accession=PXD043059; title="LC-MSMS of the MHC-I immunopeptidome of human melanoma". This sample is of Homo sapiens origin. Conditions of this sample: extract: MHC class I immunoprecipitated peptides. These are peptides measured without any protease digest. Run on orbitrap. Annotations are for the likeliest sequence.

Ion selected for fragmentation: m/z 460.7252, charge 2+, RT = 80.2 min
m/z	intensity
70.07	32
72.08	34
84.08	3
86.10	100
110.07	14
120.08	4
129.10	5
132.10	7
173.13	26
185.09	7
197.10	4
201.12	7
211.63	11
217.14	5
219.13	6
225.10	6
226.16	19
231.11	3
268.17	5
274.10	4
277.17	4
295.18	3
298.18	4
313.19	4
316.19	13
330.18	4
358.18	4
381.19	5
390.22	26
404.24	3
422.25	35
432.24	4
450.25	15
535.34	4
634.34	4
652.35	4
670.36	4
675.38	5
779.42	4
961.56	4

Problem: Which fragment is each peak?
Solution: 132.10 is y1 | 219.13 is y2 | 316.19 is y3 | 201.12 is b2 | 298.18 is y3-H2O | 173.13 is a2 | 185.09 is int. PS | 274.10 is int. ADS | 70.07 is immonium P | 86.10 is immonium L/I

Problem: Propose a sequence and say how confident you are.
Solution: SLADSMPSL
Probability correct: 0.95

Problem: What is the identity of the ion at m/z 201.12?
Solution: m/z: 201.12 | Ion: b2 | Description: the first 2 residues (SL), charge 1+

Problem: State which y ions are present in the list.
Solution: y1, y2 and y3.

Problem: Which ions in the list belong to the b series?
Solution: b2.